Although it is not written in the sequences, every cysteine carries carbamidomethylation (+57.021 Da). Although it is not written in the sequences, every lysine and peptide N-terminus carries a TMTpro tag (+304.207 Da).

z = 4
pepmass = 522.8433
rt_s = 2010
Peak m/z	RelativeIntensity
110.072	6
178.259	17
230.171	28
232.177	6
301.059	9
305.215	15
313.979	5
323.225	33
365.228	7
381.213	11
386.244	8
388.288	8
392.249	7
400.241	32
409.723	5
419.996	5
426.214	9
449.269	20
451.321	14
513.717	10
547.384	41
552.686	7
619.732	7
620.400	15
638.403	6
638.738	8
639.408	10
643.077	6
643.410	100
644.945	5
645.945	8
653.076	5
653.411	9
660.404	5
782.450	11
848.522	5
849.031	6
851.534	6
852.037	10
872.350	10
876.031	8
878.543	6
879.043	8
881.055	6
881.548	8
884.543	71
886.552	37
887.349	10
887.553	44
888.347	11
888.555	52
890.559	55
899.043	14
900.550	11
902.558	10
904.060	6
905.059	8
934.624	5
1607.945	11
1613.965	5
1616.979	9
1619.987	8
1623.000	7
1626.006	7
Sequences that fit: {"SGPPRPVPLKK": 0.90}
Mods: only the fixed ones
Theoretical neutral mass: 2087.3401 Da
Error: +1.9 ppm
Bond coverage: 5 of 10
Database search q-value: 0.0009
Precursor neutral mass: 2087.344 Da
Order not fixed by the main ion series: P3-R5, P6-V7, P8-K10
Matched peaks: intact tag at 305.215, b(1)+ at 392.249, b(5)++ at 400.241, b(2)+ at 449.269, y(1)+ at 451.321, y(4)++ at 547.384, b(5)-NH3+ at 782.450

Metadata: organism=Mus musculus. Sample details: material: heart. Enzyme used for proteolysis: trypsin. Setup: Orbitrap Fusion Lumos, HCD.